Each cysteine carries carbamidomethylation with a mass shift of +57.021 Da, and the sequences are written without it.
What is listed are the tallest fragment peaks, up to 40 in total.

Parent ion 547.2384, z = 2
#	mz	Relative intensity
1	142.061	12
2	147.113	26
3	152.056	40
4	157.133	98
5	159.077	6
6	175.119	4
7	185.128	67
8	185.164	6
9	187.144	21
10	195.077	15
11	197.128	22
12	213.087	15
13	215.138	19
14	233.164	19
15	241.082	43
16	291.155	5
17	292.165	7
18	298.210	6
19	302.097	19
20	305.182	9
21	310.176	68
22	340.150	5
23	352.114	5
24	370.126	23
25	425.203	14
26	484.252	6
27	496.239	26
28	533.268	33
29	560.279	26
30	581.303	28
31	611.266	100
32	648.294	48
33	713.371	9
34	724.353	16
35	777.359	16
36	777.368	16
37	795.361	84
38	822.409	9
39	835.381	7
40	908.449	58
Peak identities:
y1 +K: 147.113
y2 +Y: 310.176
y3 +D: 425.203
y4 +A: 496.239
y5 +D: 611.266
y6 +I: 724.353
b2 +(pyro)-QE: 241.082
b3 +E: 370.126
y2-H2O: 292.165
y7-H2O: 835.381
b3-H2O: 352.114
a2: 213.087
int(DAD): 302.097
Proposed sequence: (pyro)-QEEIDADYK, 99%
Modifications: cyclisation to pyroglutamate on the N-terminus
Formula: C47H68N10O20
Calculated mass: 1092.4611 Da
Error: +1.0 ppm
Share of listed intensity explained: 35%
Bonds covered: 7 of 8
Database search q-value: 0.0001
Protein match: DUF1014-domain-containing protein (CELE_Y41D4B.11, Q95Y11)
Taxon: Caenorhabditis elegans
Order not fixed by the main ion series: Q1-E2

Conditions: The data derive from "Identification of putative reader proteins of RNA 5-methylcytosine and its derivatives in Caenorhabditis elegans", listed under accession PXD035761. Source organism: Caenorhabditis elegans. Experimental condition: material: whole worm lysate, RNA bait pulldown; time: gravid adult; medium: NGM plates with E. coli HB101. The digest was prepared with trypsin. The mass spectrometer used for acquisition was Q Exactive. Peaks come from MaxQuant's processed lists, in which most multiply charged fragments are given as 1+.